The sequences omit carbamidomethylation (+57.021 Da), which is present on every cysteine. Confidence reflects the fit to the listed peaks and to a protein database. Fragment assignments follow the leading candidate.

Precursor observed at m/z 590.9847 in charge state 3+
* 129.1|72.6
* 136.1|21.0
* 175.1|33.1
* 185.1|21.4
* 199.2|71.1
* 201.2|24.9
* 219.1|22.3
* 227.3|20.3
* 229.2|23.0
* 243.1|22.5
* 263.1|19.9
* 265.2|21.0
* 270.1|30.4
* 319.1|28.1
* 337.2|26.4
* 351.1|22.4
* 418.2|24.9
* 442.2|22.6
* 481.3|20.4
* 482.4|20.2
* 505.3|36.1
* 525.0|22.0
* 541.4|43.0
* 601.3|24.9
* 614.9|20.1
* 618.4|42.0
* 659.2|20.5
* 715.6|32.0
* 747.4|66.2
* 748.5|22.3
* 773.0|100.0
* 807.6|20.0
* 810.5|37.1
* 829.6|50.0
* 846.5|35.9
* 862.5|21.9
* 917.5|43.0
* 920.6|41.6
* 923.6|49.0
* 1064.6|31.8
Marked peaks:
175.1 y1
418.2 y3
618.4 y5
747.4 y6
917.5 y8
1064.6 y9
659.2 y11 2+
715.6 y12 2+
773.0 y13 2+
829.6 y14 2+
227.3 b2
199.2 a2
601.3 y10 2+ or y5-NH3
748.5 y6 13C
Proposed peptide: ILDIDHFGLETVKDR
Probability: 99%
Modifications: none
Precursor error: +0.6 ppm
Share of listed intensity explained: 44%
Bond coverage: 10 of 14
Source protein: Lon protease (lon, P57549)

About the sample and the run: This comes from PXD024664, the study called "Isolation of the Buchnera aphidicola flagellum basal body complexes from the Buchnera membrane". The sample was obtained from Buchnera aphidicola str. APS (Acyrthosiphon pisum). Buchnera cells isolated from pea aphids, lysed (lysozyme, EDTA, Triton, DNase), pH 10, 5000g spins, 30,000g pellet in TET buffer; SDS-PAGE bands excised; C18 nanoLC-MS/MS on Orbitrap Fusion, HCD; SEQUEST/Proteome Discoverer. Sample conditions: strain: APS (symbiont of Acyrthosiphon pisum); material: Buchnera cells isolated from pea aphids; host: Acyrthosiphon pisum line LSR1, 4th instar. The digestion used trypsin. Data were collected on Orbitrap Fusion. Fragments were measured at unit resolution, so match them within 0.5 m/z.